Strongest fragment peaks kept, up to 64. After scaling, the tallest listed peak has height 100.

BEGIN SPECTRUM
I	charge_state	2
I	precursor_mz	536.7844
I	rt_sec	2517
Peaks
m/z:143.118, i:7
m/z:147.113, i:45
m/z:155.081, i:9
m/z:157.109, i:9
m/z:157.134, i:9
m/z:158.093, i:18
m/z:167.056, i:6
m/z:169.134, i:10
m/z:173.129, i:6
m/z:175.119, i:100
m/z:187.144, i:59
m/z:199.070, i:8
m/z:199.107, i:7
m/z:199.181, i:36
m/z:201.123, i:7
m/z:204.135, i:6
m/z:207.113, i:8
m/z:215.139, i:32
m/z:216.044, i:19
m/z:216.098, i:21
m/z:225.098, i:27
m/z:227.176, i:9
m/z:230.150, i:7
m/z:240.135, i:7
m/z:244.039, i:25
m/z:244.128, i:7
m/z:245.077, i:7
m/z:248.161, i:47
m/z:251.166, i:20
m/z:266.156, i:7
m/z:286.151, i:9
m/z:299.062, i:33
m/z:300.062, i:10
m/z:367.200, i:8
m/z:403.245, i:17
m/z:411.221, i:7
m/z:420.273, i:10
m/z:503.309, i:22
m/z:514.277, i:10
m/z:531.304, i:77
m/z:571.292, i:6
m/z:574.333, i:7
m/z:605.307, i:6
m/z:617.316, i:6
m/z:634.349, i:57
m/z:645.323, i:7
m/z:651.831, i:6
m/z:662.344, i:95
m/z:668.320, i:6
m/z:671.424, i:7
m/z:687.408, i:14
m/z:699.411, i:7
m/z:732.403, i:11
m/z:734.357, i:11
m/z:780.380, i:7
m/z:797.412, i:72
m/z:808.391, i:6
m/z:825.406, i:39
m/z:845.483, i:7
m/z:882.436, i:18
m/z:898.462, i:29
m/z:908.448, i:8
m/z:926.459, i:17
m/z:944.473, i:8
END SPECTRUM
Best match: RVFQMYTK - 0.99
Mods: none; Molecular formula: C49H77N13O12S; Precursor error: +0.7 ppm; Bond coverage: 5 of 7; Observed mass: 1071.554 Da
Peak identities:
| m/z | ion |
|---|---|
| 147.113 | y1 |
| 230.150 | y2-H2O |
| 248.161 | y2 |
| 266.156 | b4(2+) |
| 403.245 | b3 |
| 411.221 | y3 |
| 503.309 | a4 |
| 514.277 | b4-NH3 |
| 531.304 | b4 |
| 634.349 | a5 |
| 645.323 | b5-NH3 |
| 662.344 | b5 |
| 797.412 | a6 |
| 825.406 | b6 |
| 898.462 | a7 |
| 908.448 | b7-H2O |
| 926.459 | b7 |

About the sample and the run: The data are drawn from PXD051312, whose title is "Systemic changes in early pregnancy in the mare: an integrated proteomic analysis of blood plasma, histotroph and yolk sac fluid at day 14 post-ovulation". Species of origin: Equus caballus. Digestion enzyme: trypsin. Fragmentation was done with HCD.